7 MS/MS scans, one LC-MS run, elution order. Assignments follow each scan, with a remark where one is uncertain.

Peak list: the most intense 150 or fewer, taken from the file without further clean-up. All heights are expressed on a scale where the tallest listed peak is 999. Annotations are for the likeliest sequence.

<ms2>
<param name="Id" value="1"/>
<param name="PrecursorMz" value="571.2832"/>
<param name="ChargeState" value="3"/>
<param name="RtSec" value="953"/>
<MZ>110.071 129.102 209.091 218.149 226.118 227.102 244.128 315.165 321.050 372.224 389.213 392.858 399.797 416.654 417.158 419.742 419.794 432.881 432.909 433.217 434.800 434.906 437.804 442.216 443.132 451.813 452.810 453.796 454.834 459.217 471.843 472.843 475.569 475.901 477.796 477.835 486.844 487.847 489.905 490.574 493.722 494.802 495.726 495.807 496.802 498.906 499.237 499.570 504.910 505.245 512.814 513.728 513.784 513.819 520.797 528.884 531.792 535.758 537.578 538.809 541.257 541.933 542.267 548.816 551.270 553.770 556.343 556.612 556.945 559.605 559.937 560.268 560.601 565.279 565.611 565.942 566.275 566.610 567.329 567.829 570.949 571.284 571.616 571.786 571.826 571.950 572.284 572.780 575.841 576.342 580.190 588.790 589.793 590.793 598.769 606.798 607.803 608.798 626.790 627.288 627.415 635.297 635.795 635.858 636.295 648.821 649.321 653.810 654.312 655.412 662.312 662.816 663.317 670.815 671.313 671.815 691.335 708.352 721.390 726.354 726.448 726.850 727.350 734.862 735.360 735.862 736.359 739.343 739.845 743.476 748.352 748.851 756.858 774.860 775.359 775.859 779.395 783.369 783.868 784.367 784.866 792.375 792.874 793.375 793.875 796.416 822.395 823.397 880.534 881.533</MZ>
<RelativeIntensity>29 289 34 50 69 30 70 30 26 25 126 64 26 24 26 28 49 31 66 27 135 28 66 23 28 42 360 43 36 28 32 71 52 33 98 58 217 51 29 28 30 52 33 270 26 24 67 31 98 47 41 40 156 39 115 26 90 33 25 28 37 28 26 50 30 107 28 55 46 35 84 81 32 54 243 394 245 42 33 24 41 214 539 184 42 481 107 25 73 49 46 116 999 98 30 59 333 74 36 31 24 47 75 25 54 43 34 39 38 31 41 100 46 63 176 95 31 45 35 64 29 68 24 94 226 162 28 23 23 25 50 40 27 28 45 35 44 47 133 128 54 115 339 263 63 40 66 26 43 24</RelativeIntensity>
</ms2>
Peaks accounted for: 734.862: y14++ | 792.375: y15++ +D | 244.128: b2+ +KD | 372.224: b3+ +K | 556.343: b5+ +AL | 691.335: b13++ | 726.850: b14++ +A | 726.354: y14-NH3++ | 783.369: y15-H2O++ | 783.868: y15-NH3++ | 226.118: b2-H2O+ | 227.102: b2-NH3+ | 565.279: p-H2O+++ | 565.611: p-NH3+++ | 571.284: p+++ | 565.942: p-NH3+++ 13C | 566.275: p-NH3+++ 13C2 | 566.610: p-NH3+++ 13C3 | 727.350: b14++ 13C | 784.367: y15-NH3++ 13C | 784.866: y15-NH3++ 13C2
Peptide candidates: {"KDKALQSM[Oxidation]ASMSSAQI": 0.55, "KDKALQSMASM[Oxidation]SSAQI": 0.35}
Same sequence; the site is what is uncertain.

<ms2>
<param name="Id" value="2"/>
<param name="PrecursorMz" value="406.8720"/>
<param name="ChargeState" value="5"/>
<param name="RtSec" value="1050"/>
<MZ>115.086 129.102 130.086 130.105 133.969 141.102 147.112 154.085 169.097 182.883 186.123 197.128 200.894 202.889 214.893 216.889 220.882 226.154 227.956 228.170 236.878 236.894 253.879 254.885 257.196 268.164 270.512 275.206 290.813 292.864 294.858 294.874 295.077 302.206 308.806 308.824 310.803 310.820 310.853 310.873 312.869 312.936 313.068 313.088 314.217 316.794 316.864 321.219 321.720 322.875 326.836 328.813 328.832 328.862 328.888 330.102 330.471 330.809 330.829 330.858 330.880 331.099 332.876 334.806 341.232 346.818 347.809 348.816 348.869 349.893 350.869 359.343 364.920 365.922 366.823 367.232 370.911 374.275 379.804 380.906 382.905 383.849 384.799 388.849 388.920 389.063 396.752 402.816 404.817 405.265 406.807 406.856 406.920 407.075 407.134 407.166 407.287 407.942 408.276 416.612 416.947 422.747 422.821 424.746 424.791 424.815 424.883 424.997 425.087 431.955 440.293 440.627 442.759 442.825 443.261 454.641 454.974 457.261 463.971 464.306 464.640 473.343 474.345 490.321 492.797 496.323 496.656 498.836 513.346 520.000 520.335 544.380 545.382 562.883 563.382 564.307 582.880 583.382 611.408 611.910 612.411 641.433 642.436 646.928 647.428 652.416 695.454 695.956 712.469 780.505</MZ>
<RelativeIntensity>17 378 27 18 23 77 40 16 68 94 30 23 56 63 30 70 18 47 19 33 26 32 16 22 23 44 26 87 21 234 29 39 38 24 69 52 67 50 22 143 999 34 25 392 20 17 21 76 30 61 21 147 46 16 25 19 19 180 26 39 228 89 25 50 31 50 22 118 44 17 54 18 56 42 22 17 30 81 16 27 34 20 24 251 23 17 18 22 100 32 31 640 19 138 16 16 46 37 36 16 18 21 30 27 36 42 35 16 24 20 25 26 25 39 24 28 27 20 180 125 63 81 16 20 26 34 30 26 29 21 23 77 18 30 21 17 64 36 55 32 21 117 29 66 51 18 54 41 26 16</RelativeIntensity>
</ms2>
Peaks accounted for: 147.112: y1+ +K | 275.206: y2+ +K | 374.275: y3+ +V | 473.343: y4+ +V | 544.380: y5+ +A | 641.433: y6+ +P | 321.219: y6++ | 712.469: y7+ +A | 405.265: y8++ +P | 270.512: y8+++ | 490.321: y10++ +VA | 646.928: y13++ +GKK | 226.154: b2+ +PK | 611.408: b12++ | 440.293: b13+++ +P | 695.454: b14++ +A | 463.971: b14+++ | 496.323: b15+++ +P | 520.000: b16+++ +A | 129.102: y1-H2O+ | 130.086: y1-NH3+ | 257.196: y2-H2O+ | 396.752: y8-NH3++ | 130.105: y1-H2O+ 13C | 321.720: y6++ 13C | 440.627: b13+++ 13C | 464.306: b14+++ 13C | 464.640: b14+++ 13C2 | 474.345: y4+ 13C | 496.656: b15+++ 13C | 520.335: b16+++ 13C | 545.382: y5+ 13C | 611.910: b12++ 13C | 612.411: b12++ 13C2 | 642.436: y6+ 13C | 647.428: y13++ 13C | 695.956: b14++ 13C
Peptide candidates: {"PKGKKAKGKKVAPAPAVVKK": 0.99}

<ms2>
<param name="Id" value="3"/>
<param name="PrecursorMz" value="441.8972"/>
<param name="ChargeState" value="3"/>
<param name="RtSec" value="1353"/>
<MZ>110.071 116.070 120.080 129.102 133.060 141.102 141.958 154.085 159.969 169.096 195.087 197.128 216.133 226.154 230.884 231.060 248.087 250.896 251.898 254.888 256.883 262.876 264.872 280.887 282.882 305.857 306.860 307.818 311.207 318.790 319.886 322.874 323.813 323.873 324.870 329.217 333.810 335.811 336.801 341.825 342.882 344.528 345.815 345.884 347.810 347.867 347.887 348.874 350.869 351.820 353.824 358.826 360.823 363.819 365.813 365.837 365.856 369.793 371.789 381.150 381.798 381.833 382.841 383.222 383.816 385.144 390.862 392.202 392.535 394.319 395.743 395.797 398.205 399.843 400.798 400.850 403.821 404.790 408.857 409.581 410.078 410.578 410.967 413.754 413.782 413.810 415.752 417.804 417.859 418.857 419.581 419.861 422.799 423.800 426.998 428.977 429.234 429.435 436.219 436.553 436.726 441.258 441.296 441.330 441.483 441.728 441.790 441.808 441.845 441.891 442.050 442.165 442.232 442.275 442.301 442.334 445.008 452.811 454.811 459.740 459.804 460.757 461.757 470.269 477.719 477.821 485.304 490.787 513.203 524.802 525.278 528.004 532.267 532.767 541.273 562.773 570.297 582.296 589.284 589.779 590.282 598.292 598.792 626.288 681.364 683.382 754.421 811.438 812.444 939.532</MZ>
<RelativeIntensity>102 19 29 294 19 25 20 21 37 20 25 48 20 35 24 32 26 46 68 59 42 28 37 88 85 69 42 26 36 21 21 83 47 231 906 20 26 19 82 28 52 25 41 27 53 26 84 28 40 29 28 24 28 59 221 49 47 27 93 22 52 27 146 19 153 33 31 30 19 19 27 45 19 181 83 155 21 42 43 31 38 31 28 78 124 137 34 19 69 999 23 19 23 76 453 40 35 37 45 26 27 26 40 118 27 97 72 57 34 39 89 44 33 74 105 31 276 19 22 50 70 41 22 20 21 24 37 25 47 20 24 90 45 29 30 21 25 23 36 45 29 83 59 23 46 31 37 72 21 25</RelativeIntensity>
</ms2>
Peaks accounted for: 133.060: y1+ +N | 248.087: y2+ +D | 385.144: y3+ +H | 513.203: y5+ +AG | 626.288: y6+ +L | 562.773: y11++ | 598.292: y12++ +A | 939.532: b10+ | 470.269: b10++ | 231.060: y2-NH3+ | 589.284: y12-H2O++ | 589.779: y12-NH3++ | 525.278: b5-NH3+ | 582.296: b6-NH3+ | 681.364: b7-NH3+ | 436.219: p-NH3+++ | 110.071: Imm-H | 436.553: p-NH3+++ 13C | 590.282: y12-NH3++ 13C | 598.792: y12++ 13C
Peptide candidates: {"KADRAGVLAGHDN": 0.90}

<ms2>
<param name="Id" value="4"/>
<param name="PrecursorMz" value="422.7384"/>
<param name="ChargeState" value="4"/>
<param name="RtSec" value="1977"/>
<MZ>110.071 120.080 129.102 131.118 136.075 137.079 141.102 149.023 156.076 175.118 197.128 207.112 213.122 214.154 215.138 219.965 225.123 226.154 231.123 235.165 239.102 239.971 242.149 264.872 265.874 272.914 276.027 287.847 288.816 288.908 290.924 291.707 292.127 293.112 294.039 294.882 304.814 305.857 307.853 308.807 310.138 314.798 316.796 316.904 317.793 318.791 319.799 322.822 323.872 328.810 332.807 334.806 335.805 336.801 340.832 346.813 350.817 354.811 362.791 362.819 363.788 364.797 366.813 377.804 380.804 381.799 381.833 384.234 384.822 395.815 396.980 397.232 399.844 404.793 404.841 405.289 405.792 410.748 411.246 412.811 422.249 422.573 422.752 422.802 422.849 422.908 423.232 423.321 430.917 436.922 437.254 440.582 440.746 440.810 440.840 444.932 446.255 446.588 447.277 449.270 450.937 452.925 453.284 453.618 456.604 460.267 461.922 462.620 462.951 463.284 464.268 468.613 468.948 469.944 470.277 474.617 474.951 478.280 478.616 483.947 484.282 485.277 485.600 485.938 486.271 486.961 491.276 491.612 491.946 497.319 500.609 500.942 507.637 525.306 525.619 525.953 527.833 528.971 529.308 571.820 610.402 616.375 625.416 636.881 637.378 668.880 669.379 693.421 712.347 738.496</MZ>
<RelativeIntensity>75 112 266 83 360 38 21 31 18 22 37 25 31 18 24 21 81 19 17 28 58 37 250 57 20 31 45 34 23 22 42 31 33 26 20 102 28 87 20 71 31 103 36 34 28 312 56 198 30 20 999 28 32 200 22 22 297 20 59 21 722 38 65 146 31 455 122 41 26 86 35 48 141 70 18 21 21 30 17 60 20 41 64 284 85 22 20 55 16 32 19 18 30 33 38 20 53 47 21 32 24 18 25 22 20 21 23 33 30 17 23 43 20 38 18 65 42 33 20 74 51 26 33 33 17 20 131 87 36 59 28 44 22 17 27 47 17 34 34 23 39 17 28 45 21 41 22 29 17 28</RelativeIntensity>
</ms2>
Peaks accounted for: 239.102: y2+ +YG | 310.138: y3+ +A | 525.619: y13+++ | 384.234: b3+ +INR | 497.319: b4+ +I | 610.402: b5+ +I | 738.496: b6+ +K | 460.267: b11+++ | 483.947: b12+++ +A | 292.127: y3-H2O+ | 616.375: b10-H2O++ | 110.071: Imm-H | 136.075: Imm-Y | 137.079: Imm-Y 13C | 484.282: b12+++ 13C | 525.953: y13+++ 13C
Peptide candidates: {"INRIIKVM[Oxidation]KHEAYG": 0.90}

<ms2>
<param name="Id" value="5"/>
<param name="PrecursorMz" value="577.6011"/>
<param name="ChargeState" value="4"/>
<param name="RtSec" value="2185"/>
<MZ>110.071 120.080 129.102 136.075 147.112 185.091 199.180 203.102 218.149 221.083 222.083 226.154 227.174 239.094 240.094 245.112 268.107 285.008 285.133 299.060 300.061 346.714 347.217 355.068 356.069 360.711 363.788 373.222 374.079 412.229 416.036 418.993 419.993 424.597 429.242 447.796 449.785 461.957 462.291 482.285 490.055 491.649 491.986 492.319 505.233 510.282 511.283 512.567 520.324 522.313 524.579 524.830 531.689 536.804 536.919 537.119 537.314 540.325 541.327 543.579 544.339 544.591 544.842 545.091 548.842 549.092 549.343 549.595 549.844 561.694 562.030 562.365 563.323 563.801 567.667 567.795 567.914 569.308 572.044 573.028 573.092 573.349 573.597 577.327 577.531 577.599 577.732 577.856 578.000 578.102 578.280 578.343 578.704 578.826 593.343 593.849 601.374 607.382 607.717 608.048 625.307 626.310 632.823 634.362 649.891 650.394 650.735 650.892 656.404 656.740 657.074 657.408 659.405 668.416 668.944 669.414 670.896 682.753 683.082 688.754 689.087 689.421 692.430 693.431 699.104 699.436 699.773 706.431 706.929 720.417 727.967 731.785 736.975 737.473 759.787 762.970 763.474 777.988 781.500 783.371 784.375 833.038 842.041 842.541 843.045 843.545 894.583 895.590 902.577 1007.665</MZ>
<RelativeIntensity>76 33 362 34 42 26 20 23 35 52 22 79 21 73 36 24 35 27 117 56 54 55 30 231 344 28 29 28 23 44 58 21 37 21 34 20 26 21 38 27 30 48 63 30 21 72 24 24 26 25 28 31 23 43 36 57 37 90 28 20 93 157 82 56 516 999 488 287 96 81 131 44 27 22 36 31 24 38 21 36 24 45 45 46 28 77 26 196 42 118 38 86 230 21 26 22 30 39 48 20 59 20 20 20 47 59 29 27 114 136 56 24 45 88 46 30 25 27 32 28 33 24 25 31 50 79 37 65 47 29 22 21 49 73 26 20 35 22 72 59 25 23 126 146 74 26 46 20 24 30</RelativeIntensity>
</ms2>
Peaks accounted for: 147.112: y1+ +K | 218.149: y2+ +A | 412.229: y4+ +GH | 540.325: y5+ +K | 668.416: y6+ +K | 781.500: y7+ +I | 894.583: y8+ +I | 447.796: y8++ | 1007.665: y9+ +I | 736.975: y13++ | 491.649: y13+++ | 842.041: y15++ +PL | 561.694: y15+++ | 607.382: y16+++ +H | 656.404: y17+++ +F | 699.104: y18+++ +K | 524.579: y18++++ | 548.842: y19++++ +P | 625.307: b5+ | 129.102: y1-H2O+ | 727.967: y13-H2O++ | 833.038: y15-H2O++ | 185.091: a2+ | 573.092: p-H2O++++ | 577.599: p++++ | 110.071: Imm-H | 120.080: Imm-F | 491.986: y13+++ 13C | 492.319: y13+++ 13C2 | 524.830: y18++++ 13C | 541.327: y5+ 13C | 549.092: y19++++ 13C | 549.343: y19++++ 13C2 | 549.595: y19++++ 13C3 | 562.030: y15+++ 13C | 562.365: y15+++ 13C2 | 607.717: y16+++ 13C | 608.048: y16+++ 13C2 | 626.310: b5+ 13C | 656.740: y17+++ 13C | 657.074: y17+++ 13C2 | 657.408: y17+++ 13C3 | 669.414: y6+ 13C | 699.436: y18+++ 13C | 699.773: y18+++ 13C2 | 737.473: y13++ 13C | 842.541: y15++ 13C | 843.045: y15++ 13C2 | 843.545: y15++ 13C3 | 895.590: y8+ 13C
Peptide candidates: {"DPKFHPLHSKIIIIKKGHAK": 0.99}

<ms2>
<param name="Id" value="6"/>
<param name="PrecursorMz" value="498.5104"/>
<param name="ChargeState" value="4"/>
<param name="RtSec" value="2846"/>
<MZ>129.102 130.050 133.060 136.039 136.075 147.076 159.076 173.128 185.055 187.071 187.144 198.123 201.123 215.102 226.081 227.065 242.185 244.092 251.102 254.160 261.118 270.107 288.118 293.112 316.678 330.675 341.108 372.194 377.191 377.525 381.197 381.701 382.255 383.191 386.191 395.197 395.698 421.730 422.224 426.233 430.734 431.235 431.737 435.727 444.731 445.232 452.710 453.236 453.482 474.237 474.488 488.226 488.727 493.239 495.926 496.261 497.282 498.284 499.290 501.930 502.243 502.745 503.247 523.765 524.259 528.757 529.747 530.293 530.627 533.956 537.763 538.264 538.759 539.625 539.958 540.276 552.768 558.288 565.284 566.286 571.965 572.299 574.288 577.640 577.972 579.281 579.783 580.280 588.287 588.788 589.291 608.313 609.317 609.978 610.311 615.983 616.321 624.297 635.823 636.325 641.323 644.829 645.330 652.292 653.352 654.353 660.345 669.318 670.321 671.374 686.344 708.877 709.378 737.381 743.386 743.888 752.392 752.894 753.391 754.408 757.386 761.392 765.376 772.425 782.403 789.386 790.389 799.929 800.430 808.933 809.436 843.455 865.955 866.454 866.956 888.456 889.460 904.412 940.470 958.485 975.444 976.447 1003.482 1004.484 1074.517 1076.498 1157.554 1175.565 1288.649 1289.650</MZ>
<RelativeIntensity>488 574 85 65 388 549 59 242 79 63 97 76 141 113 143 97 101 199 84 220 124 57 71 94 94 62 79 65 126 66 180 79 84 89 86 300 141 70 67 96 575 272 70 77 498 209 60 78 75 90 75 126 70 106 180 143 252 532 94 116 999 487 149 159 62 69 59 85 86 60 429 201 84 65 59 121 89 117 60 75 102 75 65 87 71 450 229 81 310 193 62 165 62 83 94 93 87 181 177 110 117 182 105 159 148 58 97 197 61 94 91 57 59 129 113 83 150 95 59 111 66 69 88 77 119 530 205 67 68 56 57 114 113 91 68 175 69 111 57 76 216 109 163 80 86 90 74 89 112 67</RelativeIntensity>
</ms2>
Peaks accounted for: 147.076: y1+ +Q | 261.118: y2+ +N | 254.160: b2+ +RP | 382.255: b3+ +K | 660.345: b5+ +DY | 330.675: b5++ | 789.386: b6+ +E | 395.197: b6++ | 888.456: b7+ +V | 444.731: b7++ | 1003.482: b8+ +D | 502.243: b8++ | 1074.517: b9+ +A | 537.763: b9++ | 1175.565: b10+ +T | 588.287: b10++ | 1288.649: b11+ +L | 644.829: b11++ | 708.877: b12++ +K | 752.392: b13++ +S | 501.930: b13+++ | 808.933: b14++ +L | 539.625: b14+++ | 865.955: b15++ +N | 577.640: b15+++ | 130.050: y1-NH3+ | 244.092: y2-NH3+ | 686.344: y6-NH3+ | 386.191: b6-H2O++ | 435.727: b7-H2O++ | 493.239: b8-H2O++ | 528.757: b9-H2O++ | 1157.554: b10-H2O+ | 579.281: b10-H2O++ | 635.823: b11-H2O++ | 743.386: b13-H2O++ | 799.929: b14-H2O++ | 761.392: a6+ | 159.076: internal DA-CO | 173.128: internal SL-CO | 187.071: internal DA | 201.123: internal SL | 215.102: internal VD | 242.185: internal LK | 270.107: internal DAT-H2O | 288.118: internal DAT | 293.112: internal YE | 136.075: Imm-Y | 395.698: b6++ 13C | 445.232: b7++ 13C | 502.745: b8++ 13C | 503.247: b8++ 13C2 | 538.264: b9++ 13C | 539.958: b14+++ 13C | 577.972: b15+++ 13C | 579.783: b10-H2O++ 13C | 580.280: b10-H2O++ 13C2 | 588.788: b10++ 13C | 589.291: b10++ 13C2 | 636.325: b11-H2O++ 13C | 645.330: b11++ 13C | 709.378: b12++ 13C | 743.888: b13-H2O++ 13C | 752.894: b13++ 13C | 753.391: b13++ 13C2 | 790.389: b6+ 13C | 800.430: b14-H2O++ 13C | 809.436: b14++ 13C | 866.454: b15++ 13C | 866.956: b15++ 13C2 | 889.460: b7+ 13C | 1004.484: b8+ 13C | 1289.650: b11+ 13C
Peptide candidates: {"RPKDYEVDATLKSLNNQ": 0.99}

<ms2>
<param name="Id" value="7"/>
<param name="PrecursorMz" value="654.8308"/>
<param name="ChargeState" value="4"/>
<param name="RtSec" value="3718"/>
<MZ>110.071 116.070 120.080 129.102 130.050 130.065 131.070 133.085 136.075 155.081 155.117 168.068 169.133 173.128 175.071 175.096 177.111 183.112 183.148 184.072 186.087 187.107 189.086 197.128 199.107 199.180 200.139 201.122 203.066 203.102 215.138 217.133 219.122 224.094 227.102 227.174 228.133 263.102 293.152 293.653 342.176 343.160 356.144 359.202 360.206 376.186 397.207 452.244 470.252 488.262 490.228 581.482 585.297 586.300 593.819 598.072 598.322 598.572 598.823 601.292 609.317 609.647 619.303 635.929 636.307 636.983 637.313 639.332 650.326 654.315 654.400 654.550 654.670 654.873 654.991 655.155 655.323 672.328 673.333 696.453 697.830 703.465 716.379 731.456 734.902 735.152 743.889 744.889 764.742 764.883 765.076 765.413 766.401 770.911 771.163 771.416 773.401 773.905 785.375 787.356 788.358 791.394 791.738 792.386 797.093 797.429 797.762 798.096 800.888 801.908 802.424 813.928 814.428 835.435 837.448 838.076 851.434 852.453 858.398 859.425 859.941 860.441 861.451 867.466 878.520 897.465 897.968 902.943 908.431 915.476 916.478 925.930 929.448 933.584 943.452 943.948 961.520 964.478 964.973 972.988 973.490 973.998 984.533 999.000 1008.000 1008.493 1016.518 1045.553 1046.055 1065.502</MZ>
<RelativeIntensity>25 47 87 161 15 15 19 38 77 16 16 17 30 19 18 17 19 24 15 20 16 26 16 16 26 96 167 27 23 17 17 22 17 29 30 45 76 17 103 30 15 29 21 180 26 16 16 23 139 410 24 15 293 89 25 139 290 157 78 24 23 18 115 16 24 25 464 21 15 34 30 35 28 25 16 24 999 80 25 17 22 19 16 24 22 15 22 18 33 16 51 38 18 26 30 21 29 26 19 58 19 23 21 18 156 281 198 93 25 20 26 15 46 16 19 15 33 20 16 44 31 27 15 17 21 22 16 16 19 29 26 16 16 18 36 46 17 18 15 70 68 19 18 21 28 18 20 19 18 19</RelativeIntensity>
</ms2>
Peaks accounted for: 359.202: y3+ +PRS | 585.297: y5+ +PE | 293.152: y5++ | 672.328: y6+ +S | 787.356: y7+ +D | 800.888: y15++ | 858.398: y16++ +D | 943.452: y18++ +AV | 228.133: b2+ +NL | 343.160: b3+ +D | 490.228: b4+ +F | 773.401: b14++ | 915.476: b17++ +VGQ | 972.988: b18++ +D | 342.176: y3-NH3+ | 764.883: b14-NH3++ | 813.928: b15-H2O++ | 814.428: b15-NH3++ | 964.478: b18-NH3++ | 1008.000: b19-NH3++ | 200.139: a2+ | 650.326: p-H2O++++ | 376.186: internal LDF | 120.080: Imm-F | 293.653: y5++ 13C | 360.206: y3+ 13C | 586.300: y5+ 13C | 673.333: y6+ 13C | 773.905: b14++ 13C | 788.358: y7+ 13C | 943.948: y18++ 13C | 964.973: b18-NH3++ 13C | 973.490: b18++ 13C | 973.998: b18++ 13C2 | 1008.493: b19-NH3++ 13C
Peptide candidates: {"NLDFLKAVDTNRASVGQDSPEPRS": 0.90}

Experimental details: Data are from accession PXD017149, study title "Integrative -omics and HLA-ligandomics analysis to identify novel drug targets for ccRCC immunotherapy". Organism: Homo sapiens. Sample details: material: tumor tissue; clinical group: clear cell renal cell carcinoma; extract: HLA class II peptides (Tü39 and L243 immunoprecipitation). No protease step here; the peptides were measured undigested. Fragmentation: HCD; instrument: LTQ Orbitrap.